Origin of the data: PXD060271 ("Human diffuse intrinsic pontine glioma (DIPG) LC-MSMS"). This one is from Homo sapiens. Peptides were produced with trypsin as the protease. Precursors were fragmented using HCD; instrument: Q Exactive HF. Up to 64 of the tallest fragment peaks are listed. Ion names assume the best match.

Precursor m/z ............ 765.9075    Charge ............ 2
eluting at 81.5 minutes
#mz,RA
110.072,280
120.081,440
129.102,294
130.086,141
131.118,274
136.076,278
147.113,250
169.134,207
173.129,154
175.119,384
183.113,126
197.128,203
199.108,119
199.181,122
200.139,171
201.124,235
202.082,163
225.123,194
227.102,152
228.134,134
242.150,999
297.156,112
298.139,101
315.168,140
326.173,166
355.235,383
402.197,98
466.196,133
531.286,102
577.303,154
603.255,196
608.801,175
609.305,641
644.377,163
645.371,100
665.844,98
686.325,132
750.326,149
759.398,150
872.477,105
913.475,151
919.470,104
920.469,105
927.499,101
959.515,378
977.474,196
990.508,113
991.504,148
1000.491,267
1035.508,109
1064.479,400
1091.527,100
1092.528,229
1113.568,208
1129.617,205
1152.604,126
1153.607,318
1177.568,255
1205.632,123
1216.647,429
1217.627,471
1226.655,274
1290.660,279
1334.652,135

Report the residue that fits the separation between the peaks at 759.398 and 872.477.
The spacing comes out at 113.079. That corresponds to leucine or isoleucine (L/I), residue mass 113.084.

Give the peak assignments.
175.119 y1 +R, 644.377 y5, 759.398 y6 +D, 872.477 y7 +I, 959.515 y8 +S, 1129.617 y10 +GL, 1216.647 y11 +S, 202.082 b2 +NS, 315.168 b3 +L, 402.197 b4 +S, 297.156 b3-H2O, 298.139 b3-NH3

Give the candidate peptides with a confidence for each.
1. NSLSGLSIDEIVQR: 0.98

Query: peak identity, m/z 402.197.
What appears at m/z 402.197 is b4, namely the first 4 residues (NSLS), charge 1+.

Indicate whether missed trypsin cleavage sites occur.
No site was missed.

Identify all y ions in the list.
y1, y5, y6, y7, y8, y10 and y11.

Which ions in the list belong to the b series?
b2, b3 and b4.